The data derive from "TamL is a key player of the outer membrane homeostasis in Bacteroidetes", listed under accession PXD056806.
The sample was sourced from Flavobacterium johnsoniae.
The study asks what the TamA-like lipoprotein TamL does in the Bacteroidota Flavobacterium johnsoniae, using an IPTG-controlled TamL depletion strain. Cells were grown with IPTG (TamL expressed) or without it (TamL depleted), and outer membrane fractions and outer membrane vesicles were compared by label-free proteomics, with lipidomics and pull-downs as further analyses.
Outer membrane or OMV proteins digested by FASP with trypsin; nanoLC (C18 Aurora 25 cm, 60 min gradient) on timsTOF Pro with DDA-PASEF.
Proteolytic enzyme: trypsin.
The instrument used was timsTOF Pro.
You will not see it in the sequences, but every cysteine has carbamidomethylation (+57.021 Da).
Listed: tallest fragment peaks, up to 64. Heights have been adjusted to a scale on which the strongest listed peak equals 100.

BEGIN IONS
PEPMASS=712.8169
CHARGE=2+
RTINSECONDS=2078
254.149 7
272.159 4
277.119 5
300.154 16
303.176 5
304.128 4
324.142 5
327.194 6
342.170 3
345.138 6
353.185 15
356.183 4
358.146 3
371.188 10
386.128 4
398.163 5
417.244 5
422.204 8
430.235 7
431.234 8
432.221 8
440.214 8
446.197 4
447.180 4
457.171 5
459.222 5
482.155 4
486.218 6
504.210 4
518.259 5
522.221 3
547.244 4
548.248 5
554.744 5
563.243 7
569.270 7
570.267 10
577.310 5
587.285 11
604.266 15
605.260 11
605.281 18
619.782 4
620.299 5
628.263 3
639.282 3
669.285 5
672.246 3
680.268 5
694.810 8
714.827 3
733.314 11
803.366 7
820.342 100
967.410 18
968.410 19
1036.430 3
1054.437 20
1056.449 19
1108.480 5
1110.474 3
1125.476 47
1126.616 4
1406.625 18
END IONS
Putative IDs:
1. EGIASFSEGDEQR (confidence 99%)
Molecular formula: C58H89N17O25
Theoretical neutral mass: 1423.6216 Da
Precursor mass error: -1.6 ppm
Precursor neutral mass: 1423.619 Da
Stretches of unproven order: E1-G2, Q12-R13
Peak labels: 272.159 a3 | 300.154 b3 | 303.176 y2 | 353.185 b4-18 | 371.188 b4 | 432.221 y3 | 440.214 b5-18 | 547.244 y4 | 563.243 y10(2+) | 587.285 b6-18 | 604.266 y5 | 605.281 b6 | 619.782 y11(2+) | 639.282 y12-18(2+) | 733.314 y6 | 820.342 y7 | 967.410 y8 | 968.410 y8 M+1 | 1036.430 y9-18 | 1054.437 y9 | 1125.476 y10